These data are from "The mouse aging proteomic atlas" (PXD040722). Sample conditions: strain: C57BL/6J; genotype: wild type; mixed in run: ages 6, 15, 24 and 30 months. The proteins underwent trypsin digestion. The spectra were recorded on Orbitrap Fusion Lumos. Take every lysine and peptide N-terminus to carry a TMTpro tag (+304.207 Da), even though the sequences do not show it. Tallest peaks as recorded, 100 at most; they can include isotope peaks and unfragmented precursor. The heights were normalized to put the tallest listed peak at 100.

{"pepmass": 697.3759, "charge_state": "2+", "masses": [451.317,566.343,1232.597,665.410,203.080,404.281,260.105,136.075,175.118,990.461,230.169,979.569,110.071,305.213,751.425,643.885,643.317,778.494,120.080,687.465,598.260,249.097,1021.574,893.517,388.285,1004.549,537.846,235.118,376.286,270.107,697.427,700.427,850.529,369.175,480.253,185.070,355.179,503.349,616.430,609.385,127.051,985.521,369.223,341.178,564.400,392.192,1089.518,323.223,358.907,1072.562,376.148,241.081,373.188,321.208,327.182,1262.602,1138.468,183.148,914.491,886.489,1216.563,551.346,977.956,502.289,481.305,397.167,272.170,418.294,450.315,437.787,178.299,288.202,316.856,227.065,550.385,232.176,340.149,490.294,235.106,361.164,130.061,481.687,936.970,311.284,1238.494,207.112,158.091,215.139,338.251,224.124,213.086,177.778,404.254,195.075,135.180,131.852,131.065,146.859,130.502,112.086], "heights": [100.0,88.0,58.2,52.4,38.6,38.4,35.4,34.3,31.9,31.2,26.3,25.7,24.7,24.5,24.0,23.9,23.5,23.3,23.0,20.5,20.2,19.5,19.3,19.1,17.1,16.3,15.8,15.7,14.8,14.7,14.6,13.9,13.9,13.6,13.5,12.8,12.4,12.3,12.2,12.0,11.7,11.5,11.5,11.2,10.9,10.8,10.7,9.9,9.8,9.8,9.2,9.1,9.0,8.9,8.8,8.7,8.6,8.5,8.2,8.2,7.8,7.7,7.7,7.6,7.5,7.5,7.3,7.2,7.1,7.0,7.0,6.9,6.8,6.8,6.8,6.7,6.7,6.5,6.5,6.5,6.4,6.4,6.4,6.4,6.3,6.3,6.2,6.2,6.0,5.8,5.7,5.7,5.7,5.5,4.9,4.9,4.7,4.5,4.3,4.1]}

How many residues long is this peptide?
9 residues in total.

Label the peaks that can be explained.
175.118: y1, 480.253: y4, 643.317: y5, 990.461: y8, 404.281: b1, 551.346: b2, 751.425: b4, 914.491: b5, 985.521: b6, 1072.562: b7, 158.091: y1-NH3, 392.192: y3-NH3, 376.286: a1, 886.489: a5, 112.086: R-NH3 immonium, 120.080: F immonium, 136.075: Y immonium, 305.213: whole tag

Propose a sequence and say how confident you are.
VFAEYASFR
Probability correct: 99%

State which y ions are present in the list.
y1, y4, y5 and y8.

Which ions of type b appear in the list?
b1, b2, b4, b5, b6 and b7.

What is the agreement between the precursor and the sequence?
That is an error of +0.7 ppm, since the calculated m/z is 697.3754.

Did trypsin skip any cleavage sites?
None were missed.